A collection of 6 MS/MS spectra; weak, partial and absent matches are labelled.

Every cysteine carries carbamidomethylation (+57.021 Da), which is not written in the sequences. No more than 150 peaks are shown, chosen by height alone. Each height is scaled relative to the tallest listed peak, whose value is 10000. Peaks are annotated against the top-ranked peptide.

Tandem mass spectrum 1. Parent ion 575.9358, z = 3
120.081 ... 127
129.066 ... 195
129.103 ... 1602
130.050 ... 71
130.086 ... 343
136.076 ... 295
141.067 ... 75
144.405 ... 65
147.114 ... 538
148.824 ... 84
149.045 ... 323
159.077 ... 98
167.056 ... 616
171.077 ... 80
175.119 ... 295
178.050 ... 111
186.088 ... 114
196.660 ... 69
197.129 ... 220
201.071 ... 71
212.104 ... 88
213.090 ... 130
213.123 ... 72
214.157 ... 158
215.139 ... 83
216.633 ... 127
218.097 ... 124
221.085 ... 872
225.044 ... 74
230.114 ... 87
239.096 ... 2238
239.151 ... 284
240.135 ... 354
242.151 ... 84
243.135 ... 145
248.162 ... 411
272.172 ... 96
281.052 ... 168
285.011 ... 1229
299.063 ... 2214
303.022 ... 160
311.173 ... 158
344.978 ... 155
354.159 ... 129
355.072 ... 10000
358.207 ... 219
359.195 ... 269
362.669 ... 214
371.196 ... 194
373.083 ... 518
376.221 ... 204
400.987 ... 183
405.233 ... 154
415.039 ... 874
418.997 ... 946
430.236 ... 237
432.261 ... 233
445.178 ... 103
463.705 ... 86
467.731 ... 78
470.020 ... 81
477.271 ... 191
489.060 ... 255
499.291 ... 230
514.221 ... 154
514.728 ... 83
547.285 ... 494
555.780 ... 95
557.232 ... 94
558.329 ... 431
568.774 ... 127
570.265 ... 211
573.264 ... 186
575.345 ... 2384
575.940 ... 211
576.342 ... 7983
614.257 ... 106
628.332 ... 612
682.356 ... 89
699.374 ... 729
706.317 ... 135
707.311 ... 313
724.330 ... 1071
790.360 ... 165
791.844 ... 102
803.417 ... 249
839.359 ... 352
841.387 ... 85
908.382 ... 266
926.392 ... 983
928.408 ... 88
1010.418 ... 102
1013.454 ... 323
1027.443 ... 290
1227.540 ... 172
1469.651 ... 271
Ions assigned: no ion series assigned
Interpretation: unassigned
Measured neutral mass: 1724.786 Da

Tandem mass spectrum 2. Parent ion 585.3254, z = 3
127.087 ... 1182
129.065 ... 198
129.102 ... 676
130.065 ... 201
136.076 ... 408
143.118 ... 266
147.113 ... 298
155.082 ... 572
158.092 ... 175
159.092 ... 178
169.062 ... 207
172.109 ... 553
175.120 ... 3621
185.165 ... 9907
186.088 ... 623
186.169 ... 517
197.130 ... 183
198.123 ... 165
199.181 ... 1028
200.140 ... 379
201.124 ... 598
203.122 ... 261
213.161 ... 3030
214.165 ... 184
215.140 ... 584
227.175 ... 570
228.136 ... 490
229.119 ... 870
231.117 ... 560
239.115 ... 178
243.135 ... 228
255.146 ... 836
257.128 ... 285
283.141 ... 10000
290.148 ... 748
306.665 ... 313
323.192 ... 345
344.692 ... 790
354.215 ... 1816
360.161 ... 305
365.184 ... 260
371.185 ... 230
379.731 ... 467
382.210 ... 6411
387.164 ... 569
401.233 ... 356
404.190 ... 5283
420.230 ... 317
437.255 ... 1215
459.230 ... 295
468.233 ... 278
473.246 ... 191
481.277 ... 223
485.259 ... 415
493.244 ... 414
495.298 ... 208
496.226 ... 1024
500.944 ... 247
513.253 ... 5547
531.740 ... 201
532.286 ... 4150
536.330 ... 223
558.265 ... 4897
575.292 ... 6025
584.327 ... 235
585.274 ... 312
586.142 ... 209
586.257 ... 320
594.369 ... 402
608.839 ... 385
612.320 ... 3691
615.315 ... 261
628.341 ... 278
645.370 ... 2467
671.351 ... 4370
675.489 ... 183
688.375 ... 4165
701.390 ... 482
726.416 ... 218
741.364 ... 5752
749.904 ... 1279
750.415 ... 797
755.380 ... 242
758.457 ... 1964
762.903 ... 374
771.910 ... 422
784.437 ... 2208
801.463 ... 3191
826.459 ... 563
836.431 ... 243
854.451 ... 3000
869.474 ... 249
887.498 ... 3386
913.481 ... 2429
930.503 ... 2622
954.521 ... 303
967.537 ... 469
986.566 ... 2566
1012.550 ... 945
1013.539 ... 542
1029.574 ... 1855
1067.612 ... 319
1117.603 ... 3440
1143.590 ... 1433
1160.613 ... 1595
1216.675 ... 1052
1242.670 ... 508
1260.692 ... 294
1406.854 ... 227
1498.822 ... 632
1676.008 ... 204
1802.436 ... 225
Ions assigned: no ion series assigned
Interpretation: no peptide assigned
Measured neutral mass: 1752.954 Da

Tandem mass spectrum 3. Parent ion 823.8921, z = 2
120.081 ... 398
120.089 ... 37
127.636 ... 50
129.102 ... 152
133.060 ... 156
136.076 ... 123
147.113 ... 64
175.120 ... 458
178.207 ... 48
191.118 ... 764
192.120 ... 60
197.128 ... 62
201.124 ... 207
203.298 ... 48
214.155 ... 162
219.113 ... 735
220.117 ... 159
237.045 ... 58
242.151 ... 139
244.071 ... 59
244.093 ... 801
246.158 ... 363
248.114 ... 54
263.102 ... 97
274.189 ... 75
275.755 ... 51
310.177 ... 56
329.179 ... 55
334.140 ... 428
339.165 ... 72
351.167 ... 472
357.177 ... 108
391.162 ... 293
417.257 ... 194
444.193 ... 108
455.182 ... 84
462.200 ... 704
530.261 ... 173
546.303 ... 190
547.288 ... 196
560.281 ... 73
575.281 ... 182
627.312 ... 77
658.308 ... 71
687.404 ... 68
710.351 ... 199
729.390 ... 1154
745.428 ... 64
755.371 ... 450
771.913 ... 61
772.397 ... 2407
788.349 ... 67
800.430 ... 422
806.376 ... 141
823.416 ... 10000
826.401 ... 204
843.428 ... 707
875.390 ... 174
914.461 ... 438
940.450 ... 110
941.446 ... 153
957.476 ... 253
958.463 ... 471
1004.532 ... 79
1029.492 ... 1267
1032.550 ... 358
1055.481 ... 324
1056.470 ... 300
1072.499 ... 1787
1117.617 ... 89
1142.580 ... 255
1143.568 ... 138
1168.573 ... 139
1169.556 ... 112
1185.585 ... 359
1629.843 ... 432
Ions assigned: no ion series assigned
Interpretation: none found
Measured neutral mass: 1645.770 Da

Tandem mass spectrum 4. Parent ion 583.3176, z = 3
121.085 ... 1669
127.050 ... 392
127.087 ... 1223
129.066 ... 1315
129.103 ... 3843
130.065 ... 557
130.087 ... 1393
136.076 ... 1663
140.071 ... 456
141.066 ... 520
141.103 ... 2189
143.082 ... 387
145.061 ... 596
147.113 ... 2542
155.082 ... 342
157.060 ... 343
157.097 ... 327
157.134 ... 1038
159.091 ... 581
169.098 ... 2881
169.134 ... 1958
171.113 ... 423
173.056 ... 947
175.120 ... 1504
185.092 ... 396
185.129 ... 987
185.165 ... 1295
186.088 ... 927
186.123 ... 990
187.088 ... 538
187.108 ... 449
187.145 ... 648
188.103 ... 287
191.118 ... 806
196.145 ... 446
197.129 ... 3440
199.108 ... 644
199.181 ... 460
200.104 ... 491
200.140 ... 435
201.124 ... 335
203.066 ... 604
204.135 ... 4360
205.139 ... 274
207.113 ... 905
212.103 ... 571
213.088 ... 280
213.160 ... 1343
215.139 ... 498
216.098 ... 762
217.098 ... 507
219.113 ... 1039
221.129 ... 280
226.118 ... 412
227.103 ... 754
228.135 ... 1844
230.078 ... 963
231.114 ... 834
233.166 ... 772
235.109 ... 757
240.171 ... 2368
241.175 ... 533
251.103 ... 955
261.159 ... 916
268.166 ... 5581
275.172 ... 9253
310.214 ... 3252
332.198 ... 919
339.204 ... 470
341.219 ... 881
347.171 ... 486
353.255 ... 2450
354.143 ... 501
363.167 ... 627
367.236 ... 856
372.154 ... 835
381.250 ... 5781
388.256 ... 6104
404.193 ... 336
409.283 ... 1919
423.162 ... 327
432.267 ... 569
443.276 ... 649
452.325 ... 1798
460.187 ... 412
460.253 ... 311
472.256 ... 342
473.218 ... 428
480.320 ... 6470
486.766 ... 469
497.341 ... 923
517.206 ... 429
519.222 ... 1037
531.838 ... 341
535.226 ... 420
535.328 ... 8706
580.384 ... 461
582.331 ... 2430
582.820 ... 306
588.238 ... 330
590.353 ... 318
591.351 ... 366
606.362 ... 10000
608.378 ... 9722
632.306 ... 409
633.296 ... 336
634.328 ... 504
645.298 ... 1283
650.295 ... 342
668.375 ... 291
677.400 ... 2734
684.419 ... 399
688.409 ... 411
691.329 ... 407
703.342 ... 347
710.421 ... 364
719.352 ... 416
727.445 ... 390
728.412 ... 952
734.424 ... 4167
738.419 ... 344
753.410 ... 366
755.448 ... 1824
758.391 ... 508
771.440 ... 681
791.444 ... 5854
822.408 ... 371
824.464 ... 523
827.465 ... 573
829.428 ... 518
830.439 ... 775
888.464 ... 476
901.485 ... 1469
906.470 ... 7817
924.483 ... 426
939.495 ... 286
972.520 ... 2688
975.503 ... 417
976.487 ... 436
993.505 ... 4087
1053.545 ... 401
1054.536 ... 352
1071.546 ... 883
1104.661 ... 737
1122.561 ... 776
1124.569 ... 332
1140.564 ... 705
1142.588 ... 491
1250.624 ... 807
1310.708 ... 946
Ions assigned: no ion series assigned
Interpretation: unidentified
Measured neutral mass: 1746.931 Da

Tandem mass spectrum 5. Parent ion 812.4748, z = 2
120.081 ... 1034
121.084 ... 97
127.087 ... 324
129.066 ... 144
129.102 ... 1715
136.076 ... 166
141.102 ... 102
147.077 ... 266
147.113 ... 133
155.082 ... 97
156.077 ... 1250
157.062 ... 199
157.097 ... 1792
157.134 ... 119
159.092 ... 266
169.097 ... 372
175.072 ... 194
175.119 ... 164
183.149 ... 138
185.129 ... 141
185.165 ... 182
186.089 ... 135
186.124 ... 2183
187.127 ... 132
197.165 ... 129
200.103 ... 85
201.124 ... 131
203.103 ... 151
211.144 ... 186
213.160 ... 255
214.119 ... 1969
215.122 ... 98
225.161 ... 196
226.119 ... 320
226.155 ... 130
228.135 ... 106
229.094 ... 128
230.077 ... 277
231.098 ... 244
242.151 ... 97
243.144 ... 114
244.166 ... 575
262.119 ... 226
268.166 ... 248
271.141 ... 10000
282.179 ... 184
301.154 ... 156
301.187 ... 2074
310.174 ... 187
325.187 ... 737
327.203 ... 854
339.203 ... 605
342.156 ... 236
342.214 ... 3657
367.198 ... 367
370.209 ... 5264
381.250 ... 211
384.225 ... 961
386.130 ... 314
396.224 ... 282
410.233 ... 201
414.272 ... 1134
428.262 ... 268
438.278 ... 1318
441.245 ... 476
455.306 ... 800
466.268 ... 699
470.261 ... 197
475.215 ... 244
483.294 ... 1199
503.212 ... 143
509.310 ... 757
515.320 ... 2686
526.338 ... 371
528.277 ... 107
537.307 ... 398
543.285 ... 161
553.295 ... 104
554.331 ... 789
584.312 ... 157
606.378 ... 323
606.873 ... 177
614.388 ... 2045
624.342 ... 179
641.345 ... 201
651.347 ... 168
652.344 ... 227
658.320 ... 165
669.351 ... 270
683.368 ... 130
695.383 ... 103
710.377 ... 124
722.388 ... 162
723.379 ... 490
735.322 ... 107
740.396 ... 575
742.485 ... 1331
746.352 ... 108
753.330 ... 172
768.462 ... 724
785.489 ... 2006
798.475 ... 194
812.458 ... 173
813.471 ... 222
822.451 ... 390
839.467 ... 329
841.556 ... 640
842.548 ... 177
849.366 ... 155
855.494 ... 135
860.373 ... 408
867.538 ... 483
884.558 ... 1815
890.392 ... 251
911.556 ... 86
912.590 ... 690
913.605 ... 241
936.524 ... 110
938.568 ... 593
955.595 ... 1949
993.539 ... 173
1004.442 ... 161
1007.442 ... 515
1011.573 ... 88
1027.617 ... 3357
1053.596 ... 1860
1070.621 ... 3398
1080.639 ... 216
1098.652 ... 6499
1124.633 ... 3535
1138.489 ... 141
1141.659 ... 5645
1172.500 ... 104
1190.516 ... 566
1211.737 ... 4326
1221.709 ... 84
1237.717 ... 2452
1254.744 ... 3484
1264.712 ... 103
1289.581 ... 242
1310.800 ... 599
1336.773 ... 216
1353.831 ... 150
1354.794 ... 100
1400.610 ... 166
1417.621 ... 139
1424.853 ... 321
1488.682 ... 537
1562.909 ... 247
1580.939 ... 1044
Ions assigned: no ion series assigned
Interpretation: unidentified
Measured neutral mass: 1622.935 Da

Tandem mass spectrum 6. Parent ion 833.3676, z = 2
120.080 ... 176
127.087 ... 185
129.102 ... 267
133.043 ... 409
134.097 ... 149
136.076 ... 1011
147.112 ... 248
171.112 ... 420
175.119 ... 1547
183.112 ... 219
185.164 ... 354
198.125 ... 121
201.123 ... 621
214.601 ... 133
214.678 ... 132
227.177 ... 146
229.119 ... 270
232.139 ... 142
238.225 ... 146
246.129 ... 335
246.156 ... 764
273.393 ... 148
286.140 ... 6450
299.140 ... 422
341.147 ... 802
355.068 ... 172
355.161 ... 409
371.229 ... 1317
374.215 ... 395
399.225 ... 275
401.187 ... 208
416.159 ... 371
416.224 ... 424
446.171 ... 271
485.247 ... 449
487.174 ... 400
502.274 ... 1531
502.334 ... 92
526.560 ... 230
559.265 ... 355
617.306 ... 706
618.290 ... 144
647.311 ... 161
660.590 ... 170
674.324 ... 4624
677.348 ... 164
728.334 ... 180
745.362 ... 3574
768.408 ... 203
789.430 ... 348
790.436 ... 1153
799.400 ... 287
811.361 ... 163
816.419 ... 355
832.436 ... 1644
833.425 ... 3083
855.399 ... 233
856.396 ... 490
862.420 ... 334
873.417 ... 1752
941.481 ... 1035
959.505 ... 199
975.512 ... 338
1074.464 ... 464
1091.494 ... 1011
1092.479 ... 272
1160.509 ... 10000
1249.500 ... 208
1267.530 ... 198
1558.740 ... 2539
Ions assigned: no ion series assigned
Interpretation: unassigned
Measured neutral mass: 1664.721 Da

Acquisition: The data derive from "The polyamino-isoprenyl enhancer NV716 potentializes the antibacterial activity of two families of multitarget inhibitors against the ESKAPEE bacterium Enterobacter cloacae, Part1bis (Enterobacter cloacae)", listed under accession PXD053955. The sample under study is from Enterobacter cloacae. Digested with trypsin. Acquisition was done on Q Exactive Plus. These are deconvoluted peaks, so an ion of higher charge, the precursor included, can appear at its 1+ m/z.